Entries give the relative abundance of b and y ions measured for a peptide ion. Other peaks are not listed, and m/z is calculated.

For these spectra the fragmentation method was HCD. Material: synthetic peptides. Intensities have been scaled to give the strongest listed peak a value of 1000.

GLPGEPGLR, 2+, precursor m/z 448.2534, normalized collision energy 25
[363.201, 1000] [y7++] [725.394, 120] [y7] [442.277, 70] [y4] [628.341, 60] [y6] [171.113, 20] [b2]
[571.320, 20] [y5]

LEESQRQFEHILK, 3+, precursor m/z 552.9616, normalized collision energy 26
[707.875, 1000] [y11++] [772.397, 590] [y12++] [243.134, 220] [b2] [643.354, 160] [y10++] [642.802, 70] [b10++]
[260.197, 40] [y2] [147.113, 30] [y1] [372.177, 30] [b3] [373.281, 20] [y3] [510.340, 20] [y4]
[599.838, 20] [y9++] [755.886, 20] [b12++] [535.809, 10] [y8++] [639.382, 10] [y5]

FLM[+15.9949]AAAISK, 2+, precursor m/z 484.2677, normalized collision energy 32
[707.376, 1000] [y7] [560.340, 600] [y6] [261.160, 300] [b2] [410.733, 260] [y8++] [234.145, 220] [y2]
[489.303, 200] [y5] [408.195, 130] [b3] [820.460, 130] [y8] [418.266, 120] [y4] [147.113, 100] [y1]
[354.191, 100] [y7++] [347.229, 80] [y3] [621.307, 50] [b6] [550.269, 30] [b5] [734.391, 20] [b7]
[479.232, 10] [b4]

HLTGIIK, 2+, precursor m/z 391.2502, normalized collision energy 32
[251.150, 1000] [b2] [522.303, 910] [b5] [147.113, 700] [y1] [409.219, 630] [b4] [260.197, 340] [y2]
[531.350, 260] [y5] [644.434, 220] [y6] [352.198, 90] [b3] [635.388, 70] [b6] [430.302, 60] [y4]
[373.281, 30] [y3]

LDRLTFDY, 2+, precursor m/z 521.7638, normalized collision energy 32
[861.446, 1000] [b7] [182.081, 790] [y1] [599.351, 330] [b5] [297.108, 280] [y2] [746.420, 280] [b6]
[385.219, 150] [b3] [929.436, 100] [y7] [498.303, 70] [b4] [814.409, 50] [y6] [431.227, 40] [b7++]
[229.118, 30] [b2] [300.179, 20] [b5++]

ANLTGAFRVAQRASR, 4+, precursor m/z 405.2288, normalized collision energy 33
[440.581, 1000] [y12+++] [406.899, 950] [y11+++] [478.276, 760] [y13+++] [186.087, 260] [b2] [516.290, 210] [y14+++]
[660.368, 110] [y12++] [175.119, 80] [y1] [394.230, 80] [y7++] [472.281, 80] [y8++] [609.844, 70] [y11++]
[333.188, 60] [y3] [481.932, 60] [b14+++] [387.892, 50] [y10+++] [364.212, 40] [y9+++] [344.696, 30] [y6++]
[262.151, 20] [y2] [429.242, 20] [b12+++] [643.360, 20] [b12++] [299.171, 10] [b3] [309.178, 10] [y5++]

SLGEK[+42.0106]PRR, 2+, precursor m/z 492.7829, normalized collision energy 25
[299.693, 1000] [y4++] [175.119, 400] [y1] [392.725, 380] [y6++] [810.447, 340] [b7] [201.123, 250] [b2]
[784.442, 200] [y6] [428.273, 180] [y3] [387.187, 50] [b4] [557.293, 50] [b5] [258.145, 40] [b3]
[449.267, 30] [y7++]